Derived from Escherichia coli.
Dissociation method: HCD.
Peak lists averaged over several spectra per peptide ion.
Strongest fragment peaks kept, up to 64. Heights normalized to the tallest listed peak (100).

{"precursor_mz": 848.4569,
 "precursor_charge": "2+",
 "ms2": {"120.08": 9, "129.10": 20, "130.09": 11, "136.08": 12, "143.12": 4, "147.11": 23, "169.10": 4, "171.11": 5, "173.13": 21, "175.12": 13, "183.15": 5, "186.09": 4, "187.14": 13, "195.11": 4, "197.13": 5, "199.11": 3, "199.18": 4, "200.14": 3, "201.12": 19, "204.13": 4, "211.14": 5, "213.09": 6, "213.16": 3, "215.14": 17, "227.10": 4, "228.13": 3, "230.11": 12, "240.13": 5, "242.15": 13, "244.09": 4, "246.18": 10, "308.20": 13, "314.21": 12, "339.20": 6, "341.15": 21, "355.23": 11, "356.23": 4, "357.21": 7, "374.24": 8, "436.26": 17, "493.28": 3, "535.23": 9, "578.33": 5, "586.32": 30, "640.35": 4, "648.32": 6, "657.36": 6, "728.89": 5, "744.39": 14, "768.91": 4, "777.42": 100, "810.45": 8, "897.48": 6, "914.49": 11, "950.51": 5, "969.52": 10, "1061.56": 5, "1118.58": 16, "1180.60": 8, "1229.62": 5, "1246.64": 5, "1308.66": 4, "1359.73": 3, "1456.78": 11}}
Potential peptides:
- AAPPLQGFGISAPDQVK 99%
Intensity explained: 74%
Cleavages seen: 13 of 16
Taxon: Escherichia coli
Residues the ladder does not order: G9-I10, P13-D14
Fragment annotation: y15^2+ 777.42; y5 586.32; y1 147.11; int(IS-CO) 173.13; int(PDQ) 341.15; y1-H2O 129.10; int(IS) 201.12; int(PPLQ) 436.26; y11 1118.58; y7 744.39; int(PPL) 308.20; int(LQ) 242.15; y1-NH3 130.09; y14 1456.78; y9 914.49; y2 246.18; immonium F 120.08; y3 374.24; y3-NH3 357.21; int(PD) 213.09; y6 657.36; int(PLQ) 339.20; int(PL-CO) 183.15; int(GI) 171.11; b3 240.13; y12 1246.64; y14^2+ 728.89; y12-NH3 1229.62; y10 1061.56; int(PL) 211.14; b6 578.33; y3-H2O 356.23; int(PPLQGF) 640.35; int(GI-CO) 143.12; int(DQ) 244.09; int(AP) 169.10; int(PP) 195.11; int(QG) 186.09; y15-NH3^2+ 768.91; int(QV) 228.13; int(PPLQG) 493.28; y13 1359.73; int(QV-CO) 200.14